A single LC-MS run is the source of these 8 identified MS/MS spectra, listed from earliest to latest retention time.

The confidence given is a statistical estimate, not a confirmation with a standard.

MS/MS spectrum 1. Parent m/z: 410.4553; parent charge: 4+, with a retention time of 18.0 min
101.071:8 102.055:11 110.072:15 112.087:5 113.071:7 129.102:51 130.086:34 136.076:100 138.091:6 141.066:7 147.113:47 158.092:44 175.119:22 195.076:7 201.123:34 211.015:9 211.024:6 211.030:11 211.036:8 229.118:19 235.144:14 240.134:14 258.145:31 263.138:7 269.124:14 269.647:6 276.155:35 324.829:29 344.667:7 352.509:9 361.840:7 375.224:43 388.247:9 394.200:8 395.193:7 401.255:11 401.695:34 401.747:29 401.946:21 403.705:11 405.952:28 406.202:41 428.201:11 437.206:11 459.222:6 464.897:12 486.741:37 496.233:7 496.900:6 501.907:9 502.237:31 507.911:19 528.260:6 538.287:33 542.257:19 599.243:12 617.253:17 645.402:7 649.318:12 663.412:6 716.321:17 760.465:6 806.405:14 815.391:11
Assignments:
147.11 → y1
276.16 → y2
375.22 → y3
538.29 → y4
269.65 → y4^2
229.12 → b2
716.32 → b6
815.39 → b7
129.10 → y1-18
130.09 → y1-17
258.15 → y2-18
649.32 → y5-17
806.41 → y7-18
403.71 → y7-18^2
542.26 → b10-18^2
201.12 → a2
405.95 → prec-18^4
406.20 → prec-17^4
235.14 → internal YV-28
263.14 → internal YV
101.07 → imm. Q
102.06 → imm. E
112.09 → imm. R-17
136.08 → imm. Y
Leading candidate: VEDRDTVGTQYVEK
Chance of being right: 99%
Molecular formula: C69H111N19O27
Mass error: +1.5 ppm
Stretches of unproven order: V1-E2, D3-T6, G8-Q10

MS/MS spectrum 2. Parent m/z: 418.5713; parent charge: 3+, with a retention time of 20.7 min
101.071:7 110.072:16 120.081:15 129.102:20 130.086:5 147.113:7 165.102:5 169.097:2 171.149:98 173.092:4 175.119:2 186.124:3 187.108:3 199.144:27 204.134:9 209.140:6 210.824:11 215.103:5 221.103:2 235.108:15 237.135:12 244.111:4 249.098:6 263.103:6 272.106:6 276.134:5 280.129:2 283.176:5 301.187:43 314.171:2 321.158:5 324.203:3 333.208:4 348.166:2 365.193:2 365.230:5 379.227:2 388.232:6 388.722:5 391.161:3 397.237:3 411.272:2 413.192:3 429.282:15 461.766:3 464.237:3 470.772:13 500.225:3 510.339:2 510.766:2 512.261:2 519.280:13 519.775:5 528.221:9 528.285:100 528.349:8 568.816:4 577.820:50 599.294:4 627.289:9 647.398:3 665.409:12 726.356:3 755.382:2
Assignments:
147.11 → y1
204.13 → y2
301.19 → y3
429.28 → y4
528.35 → y5
665.41 → y6
333.21 → y6^2
397.24 → y7^2
470.77 → y8^2
528.29 → y9^2
577.82 → y10^2
199.14 → b2
314.17 → b3
726.36 → b6
129.10 → y1-18
130.09 → y1-17
186.12 → y2-18
187.11 → y2-17
283.18 → y3-18
411.27 → y4-18
388.72 → y7-17^2
519.28 → y9-18^2
519.78 → y9-17^2
568.82 → y10-18^2
171.15 → a2
209.14 → internal HV-28
215.10 → internal VD
235.11 → internal DF-28
237.14 → internal HV
263.10 → internal DF
276.13 → internal FQ
365.19 → internal QHV
365.23 → internal HVK
391.16 → internal DFQ
413.19 → internal FQH
512.26 → internal FQHV
528.22 → internal DFQH
101.07 → imm. Q
110.07 → imm. H
120.08 → imm. F
Leading candidate: VVDFQHVKPGK
Chance of being right: 99%
Molecular formula: C58H92N16O15
Mass error: -0.6 ppm
Stretches of unproven order: none

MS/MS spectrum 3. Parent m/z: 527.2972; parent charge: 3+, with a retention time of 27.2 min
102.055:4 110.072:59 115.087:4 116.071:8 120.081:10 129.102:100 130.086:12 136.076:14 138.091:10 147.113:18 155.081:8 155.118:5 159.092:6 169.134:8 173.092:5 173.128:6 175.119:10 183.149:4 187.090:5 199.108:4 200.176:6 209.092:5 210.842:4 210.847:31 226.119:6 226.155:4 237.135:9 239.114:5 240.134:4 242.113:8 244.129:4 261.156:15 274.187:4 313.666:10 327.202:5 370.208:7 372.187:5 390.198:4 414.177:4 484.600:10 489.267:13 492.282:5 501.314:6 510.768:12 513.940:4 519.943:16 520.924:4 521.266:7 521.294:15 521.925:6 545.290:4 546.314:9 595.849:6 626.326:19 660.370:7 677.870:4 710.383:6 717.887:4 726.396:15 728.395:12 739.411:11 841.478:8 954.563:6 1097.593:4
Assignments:
147.11 → y1
261.16 → y2
390.20 → y3
489.27 → y4
626.33 → y5
313.67 → y5^2
739.41 → y6
1097.59 → y10
677.87 → y13^2
726.40 → y14^2
484.60 → y14^3
226.16 → b2
370.21 → b4
728.40 → b8
841.48 → b9
954.56 → b10
546.31 → b11^2
595.85 → b12^2
660.37 → b13^2
129.10 → y1-18
130.09 → y1-17
244.13 → y2-17
372.19 → y3-18
187.09 → y3-17^2
717.89 → y14-17^2
710.38 → b8-18
521.29 → prec-18^3
155.08 → internal PG
237.14 → internal HV
242.11 → internal PGS
102.06 → imm. E
110.07 → imm. H
Leading candidate: KPGSIGTSILHVENK
Chance of being right: 99%
Molecular formula: C69H118N20O22
Mass error: -2.0 ppm
Stretches of unproven order: G3-S4, G6-S8

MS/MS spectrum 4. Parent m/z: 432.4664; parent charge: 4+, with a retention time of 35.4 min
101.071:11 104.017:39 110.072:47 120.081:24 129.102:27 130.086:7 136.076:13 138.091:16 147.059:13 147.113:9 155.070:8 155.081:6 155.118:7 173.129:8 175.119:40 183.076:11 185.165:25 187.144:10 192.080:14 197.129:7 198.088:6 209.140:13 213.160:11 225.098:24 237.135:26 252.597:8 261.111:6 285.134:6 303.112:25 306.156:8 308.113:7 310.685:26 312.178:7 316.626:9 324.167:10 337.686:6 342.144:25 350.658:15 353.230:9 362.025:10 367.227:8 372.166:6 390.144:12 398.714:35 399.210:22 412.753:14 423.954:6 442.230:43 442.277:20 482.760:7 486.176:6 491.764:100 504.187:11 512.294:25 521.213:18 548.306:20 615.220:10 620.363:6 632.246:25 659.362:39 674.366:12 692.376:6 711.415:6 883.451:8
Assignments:
175.12 → y1
312.18 → y2
399.21 → y3
512.29 → y4
659.36 → y5
398.71 → y6^2
883.45 → y7
442.23 → y7^2
491.76 → y8^2
548.31 → y9^2
303.11 → b2
390.14 → b3
504.19 → b4
632.25 → b5
482.76 → y8-18^2
486.18 → b4-18
615.22 → b5-17
147.06 → a1
185.17 → internal IV-28
213.16 → internal IV
225.10 → internal SH
285.13 → internal HF
306.16 → internal VSH-18
324.17 → internal VSH
372.17 → internal SHF
101.07 → imm. Q
110.07 → imm. H
120.08 → imm. F
Leading candidate: C[+71.0371]QSNQIVSHFLSHR
Chance of being right: 90%

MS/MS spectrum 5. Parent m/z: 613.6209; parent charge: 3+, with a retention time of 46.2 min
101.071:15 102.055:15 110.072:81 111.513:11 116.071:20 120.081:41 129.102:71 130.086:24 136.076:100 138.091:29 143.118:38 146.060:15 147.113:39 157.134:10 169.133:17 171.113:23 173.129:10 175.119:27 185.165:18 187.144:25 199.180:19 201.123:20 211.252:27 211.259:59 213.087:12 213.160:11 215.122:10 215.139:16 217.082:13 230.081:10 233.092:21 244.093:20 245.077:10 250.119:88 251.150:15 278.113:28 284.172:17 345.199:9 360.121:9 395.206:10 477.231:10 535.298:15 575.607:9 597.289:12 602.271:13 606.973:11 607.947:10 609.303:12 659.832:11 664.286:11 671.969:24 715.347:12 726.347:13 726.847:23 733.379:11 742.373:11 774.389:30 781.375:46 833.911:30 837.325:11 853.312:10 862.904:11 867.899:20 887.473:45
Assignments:
147.11 → y1
284.17 → y2
774.39 → y6
887.47 → y7
659.83 → y11^2
781.38 → y13^2
862.90 → y14^2
575.61 → y14^3
278.11 → b2
853.31 → b7
129.10 → y1-18
130.09 → y1-17
395.21 → y3-17
715.35 → y12-17^2
250.12 → a2
607.95 → prec-17^3
173.13 → internal IS-28
185.17 → internal VI-28
201.12 → internal IS
213.16 → internal VI
244.09 → internal DQ
101.07 → imm. Q
110.07 → imm. H
120.08 → imm. F
136.08 → imm. Y
Leading candidate: NYDQMNSVISFQQHK
Chance of being right: 99%
Molecular formula: C79H119N23O26S
Mass error: -0.5 ppm
Stretches of unproven order: D3-Q4, M5-S7, S10-Q13

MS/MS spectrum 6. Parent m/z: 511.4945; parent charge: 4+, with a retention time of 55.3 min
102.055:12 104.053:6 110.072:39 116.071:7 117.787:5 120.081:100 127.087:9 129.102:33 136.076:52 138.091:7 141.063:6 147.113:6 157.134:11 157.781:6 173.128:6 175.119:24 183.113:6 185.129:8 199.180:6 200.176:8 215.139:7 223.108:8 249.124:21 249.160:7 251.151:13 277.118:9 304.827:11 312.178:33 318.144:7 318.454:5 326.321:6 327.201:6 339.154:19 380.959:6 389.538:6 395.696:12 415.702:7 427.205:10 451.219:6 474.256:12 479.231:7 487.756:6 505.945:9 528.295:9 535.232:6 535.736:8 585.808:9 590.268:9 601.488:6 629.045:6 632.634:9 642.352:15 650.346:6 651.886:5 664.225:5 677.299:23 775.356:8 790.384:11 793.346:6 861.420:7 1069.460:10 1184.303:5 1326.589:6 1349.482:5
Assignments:
175.12 → y1
312.18 → y2
427.21 → y3
590.27 → y4
677.30 → y5
339.15 → y5^2
790.38 → y6
395.70 → y6^2
861.42 → y7
487.76 → y8^2
632.63 → y15^3
277.12 → b2
775.36 → b6
1069.46 → b8
535.23 → b8^2
249.12 → a2
157.13 → internal IA-28
185.13 → internal IA
479.23 → internal MYIA
102.06 → imm. E
104.05 → imm. M
110.07 → imm. H
120.08 → imm. F
136.08 → imm. Y
535.74 → b8^2 iso1
Leading candidate: FENRPMMYIALSYDHR
Chance of being right: 99%
Molecular formula: C91H135N25O25S2
Mass error: -0.7 ppm
Stretches of unproven order: N3-M6, M7-Y8

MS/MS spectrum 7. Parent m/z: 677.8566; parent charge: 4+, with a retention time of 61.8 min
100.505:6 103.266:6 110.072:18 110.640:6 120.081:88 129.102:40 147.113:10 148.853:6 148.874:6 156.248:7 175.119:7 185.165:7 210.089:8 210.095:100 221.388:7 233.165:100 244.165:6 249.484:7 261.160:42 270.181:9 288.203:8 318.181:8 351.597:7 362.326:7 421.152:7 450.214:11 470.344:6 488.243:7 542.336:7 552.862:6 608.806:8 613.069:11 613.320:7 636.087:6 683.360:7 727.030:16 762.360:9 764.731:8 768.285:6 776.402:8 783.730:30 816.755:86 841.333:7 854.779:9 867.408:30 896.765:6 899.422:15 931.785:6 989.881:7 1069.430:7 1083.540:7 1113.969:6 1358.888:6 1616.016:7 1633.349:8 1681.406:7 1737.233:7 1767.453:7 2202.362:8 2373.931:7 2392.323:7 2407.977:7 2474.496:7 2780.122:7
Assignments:
175.12 → y1
288.20 → y2
762.36 → y6
899.42 → y7
450.21 → y7^2
1083.54 → y9
867.41 → y15^2
727.03 → y19^3
783.73 → y21^3
816.76 → y22^3
261.16 → b2
764.73 → b21^3
233.17 → a2
270.18 → internal IVG
318.18 → internal GLF
110.07 → imm. H
120.08 → imm. F
Leading candidate: FIVGLFGLKPASEHELAHSEEELR
Chance of being right: 90%
Molecular formula: C123H190N32O37
Mass error: +0.1 ppm
Stretches of unproven order: F1-I2, G4-L5, F6-K9, P10-E15, L16-A17, S19-E21

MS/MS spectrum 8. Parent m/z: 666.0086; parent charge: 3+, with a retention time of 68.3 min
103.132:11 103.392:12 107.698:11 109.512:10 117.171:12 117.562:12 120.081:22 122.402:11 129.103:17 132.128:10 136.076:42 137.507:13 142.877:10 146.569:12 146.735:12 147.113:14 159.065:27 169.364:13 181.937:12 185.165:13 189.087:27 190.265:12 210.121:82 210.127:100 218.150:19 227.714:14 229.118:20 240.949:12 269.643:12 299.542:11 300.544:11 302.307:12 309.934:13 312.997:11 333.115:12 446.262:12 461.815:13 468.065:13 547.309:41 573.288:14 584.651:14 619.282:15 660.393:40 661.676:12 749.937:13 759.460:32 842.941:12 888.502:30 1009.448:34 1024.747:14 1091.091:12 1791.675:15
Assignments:
147.11 → y1
218.15 → y2
446.26 → y4
547.31 → y5
660.39 → y6
759.46 → y7
888.50 → y8
573.29 → b5
1009.45 → b9
619.28 → b11^2
129.10 → y1-18
189.09 → a2
136.08 → imm. Y
Leading candidate: DTDKLTGYDVEVITEVAK
Chance of being right: 99%
Molecular formula: C87H142N20O33
Mass error: -0.4 ppm
Stretches of unproven order: D1-L5, T6-D9, E15-V16

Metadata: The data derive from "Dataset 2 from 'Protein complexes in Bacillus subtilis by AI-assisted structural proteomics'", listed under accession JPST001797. The sample was prepared from Bacillus subtilis subsp. subtilis str. 168. Experimental condition: strain: 168; material: cell debris (insoluble fraction); treatment: in-cell crosslinking with DSSO; fraction: SCX 14. Protease: trypsin. Acquisition was done on Q Exactive HF.